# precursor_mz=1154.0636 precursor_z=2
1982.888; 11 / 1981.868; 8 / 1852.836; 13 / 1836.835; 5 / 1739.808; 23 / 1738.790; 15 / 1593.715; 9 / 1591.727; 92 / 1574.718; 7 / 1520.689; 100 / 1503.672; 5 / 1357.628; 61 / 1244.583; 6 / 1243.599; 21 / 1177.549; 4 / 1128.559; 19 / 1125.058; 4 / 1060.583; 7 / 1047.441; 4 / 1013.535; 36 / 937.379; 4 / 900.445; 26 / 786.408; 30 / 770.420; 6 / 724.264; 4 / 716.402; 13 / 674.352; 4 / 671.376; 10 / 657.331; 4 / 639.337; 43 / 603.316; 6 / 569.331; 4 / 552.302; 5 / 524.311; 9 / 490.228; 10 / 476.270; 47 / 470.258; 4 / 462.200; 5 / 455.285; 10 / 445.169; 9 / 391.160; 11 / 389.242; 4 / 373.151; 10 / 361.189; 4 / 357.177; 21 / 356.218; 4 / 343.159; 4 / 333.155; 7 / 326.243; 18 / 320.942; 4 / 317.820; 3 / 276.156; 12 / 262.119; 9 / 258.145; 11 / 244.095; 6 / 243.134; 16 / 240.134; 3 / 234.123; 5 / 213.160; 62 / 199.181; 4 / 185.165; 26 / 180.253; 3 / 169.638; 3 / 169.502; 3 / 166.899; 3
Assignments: 185.165 a_2; 213.160 b_2; 234.123 int NF-28; 243.134 int IE; 244.095 int EN; 258.145 y_2-18; 262.119 int NF; 276.156 y_2; 326.243 b_3; 333.155 int NFA; 343.159 int DLN; 356.218 int LIE; 357.177 int IEN; 373.151 int ENF-18; 389.242 y_3; 391.160 int ENF; 455.285 b_4; 462.200 int ENFA; 470.258 int LIEN; 476.270 y_4; 490.228 int DLNF; 552.302 b_5-17; 569.331 b_5; 639.337 y_5; 716.402 b_6; 770.420 b_7-17; 786.408 y_6; 900.445 y_7; 1013.535 y_8; 1128.559 y_9; 1243.599 y_10; 1357.628 y_11; 1503.672 y_12-17; 1520.689 y_12; 1574.718 y_13-17; 1591.727 y_13; 1738.790 y_14; 1739.808 y_14 M+1; 1852.836 y_15; 1981.868 y_16; 1982.888 y_16 M+1
Candidates, best first: {"VLIENFAYNDDLNFYSLEK": "secure"}
PTMs: none
Elemental formula: C107H155N23O34
Precursor error: +0.9 ppm
Explained intensity: 88%
Measured neutral mass: 2306.113 Da
Residues the ladder does not order: V1-L2, E18-K19

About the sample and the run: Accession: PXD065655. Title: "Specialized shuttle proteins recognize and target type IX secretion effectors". The sample originates from Flavobacterium johnsoniae. Digestion: trypsin. The measurements were made on Q Exactive Plus. Fragment m/z values are singly charged equivalents where a charge could be assigned, and as recorded otherwise.